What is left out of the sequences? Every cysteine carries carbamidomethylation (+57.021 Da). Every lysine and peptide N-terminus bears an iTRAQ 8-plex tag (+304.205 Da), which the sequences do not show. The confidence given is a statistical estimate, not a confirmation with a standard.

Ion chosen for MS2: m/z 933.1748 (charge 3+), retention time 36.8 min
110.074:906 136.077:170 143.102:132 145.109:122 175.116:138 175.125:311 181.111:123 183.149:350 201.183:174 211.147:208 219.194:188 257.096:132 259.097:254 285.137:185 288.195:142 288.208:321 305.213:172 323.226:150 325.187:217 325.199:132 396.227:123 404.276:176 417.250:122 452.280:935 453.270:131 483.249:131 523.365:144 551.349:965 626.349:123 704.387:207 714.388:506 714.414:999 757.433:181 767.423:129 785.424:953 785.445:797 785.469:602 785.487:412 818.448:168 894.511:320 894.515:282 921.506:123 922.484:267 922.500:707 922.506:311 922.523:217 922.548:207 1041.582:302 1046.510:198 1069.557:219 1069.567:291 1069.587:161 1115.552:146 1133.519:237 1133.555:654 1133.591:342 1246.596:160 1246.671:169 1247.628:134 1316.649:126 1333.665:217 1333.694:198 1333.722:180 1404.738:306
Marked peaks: {"y1 +R": 175.116, "y2 +I": 288.208, "y3 +E": 417.250, "y6 +SSI": 704.387, "y7 +N": 818.448, "y9 +NN": 1046.510, "y10 +S": 1133.555, "y12 +SI": 1333.665, "b1 +F": 452.280, "b2 +V": 551.349, "b3 +Y": 714.414, "b4 +A": 785.445, "b5 +H": 922.506, "b6 +F": 1069.587, "y10-H2O": 1115.552, "y12-NH3": 1316.649, "b11-H2O 2+": 767.423, "a2": 523.365, "a5": 894.515, "a6": 1041.582, "int HF": 285.137, "int PIN": 325.187, "int PINA": 396.227, "immonium H": 110.074, "immonium Y": 136.077, "cleaved tag": 305.213}
Match: FVYAHFPINASISNNNSSIEIR
ID confidence: 99%
PTMs: only the fixed ones
Calculated monoisotopic mass: 2796.4502 Da
Precursor error: +18.7 ppm
Explained intensity: 48%
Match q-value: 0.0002
Observed mass: 2796.503 Da
Order not shown by the fragments: P7-A10, S11-I12, S17-I19

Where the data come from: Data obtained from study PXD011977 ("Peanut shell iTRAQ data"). Sample organism: Arachis hypogaea. The sample: run type: fraction series; material: shell; extract: high-pH reversed-phase peptide fraction; itraq channels: mixed treatment conditions. Proteolysis was carried out with trypsin. Instrument: TripleTOF 5600.